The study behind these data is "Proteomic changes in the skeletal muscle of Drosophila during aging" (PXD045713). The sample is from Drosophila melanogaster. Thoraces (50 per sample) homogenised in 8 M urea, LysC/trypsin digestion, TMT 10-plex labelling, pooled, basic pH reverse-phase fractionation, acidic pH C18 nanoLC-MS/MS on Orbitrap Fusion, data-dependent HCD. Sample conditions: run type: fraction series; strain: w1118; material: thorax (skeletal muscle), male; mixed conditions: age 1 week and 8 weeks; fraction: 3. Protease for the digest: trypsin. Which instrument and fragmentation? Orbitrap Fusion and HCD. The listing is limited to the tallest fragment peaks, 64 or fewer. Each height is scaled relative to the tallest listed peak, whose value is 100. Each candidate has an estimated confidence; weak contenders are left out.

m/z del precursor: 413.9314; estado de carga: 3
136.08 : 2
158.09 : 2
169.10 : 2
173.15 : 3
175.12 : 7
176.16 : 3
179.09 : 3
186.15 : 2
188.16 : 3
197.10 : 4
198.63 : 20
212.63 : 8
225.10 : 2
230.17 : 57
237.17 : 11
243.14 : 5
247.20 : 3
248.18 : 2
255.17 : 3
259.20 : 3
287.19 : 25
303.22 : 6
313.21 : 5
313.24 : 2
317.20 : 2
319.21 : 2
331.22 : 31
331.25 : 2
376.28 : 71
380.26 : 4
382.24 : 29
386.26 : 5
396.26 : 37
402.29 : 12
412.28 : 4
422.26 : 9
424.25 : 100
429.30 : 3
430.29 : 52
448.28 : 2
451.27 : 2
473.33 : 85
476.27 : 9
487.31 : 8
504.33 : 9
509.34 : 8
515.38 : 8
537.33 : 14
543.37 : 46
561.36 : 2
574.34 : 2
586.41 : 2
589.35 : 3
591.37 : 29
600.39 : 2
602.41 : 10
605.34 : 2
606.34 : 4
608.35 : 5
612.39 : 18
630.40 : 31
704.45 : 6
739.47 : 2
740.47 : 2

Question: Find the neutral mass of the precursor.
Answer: 1238.772 Da, the result of (m/z minus 1.00728) times 3.

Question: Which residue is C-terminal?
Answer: Lysine, written K.

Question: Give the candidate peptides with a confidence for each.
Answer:
1. [TMT6plex]-TVLSHPK[TMT6plex] - 98%

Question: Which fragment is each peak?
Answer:
mz,ion
197.10,SH-CO internal
225.10,SH internal
230.17,whole tag
237.17,y2++
303.22,a1
331.22,b1
376.28,y1
402.29,a2
412.28,b2-H2O
430.29,b2
473.33,y2
515.38,a3
543.37,b3
602.41,a4
612.39,b4-H2O
630.40,b4

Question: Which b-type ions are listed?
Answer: b1, b2, b3 and b4.

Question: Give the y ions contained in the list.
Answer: y1 and y2.

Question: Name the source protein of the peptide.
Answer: Protein clueless (clu, A1ZAB5), residues 599 to 605.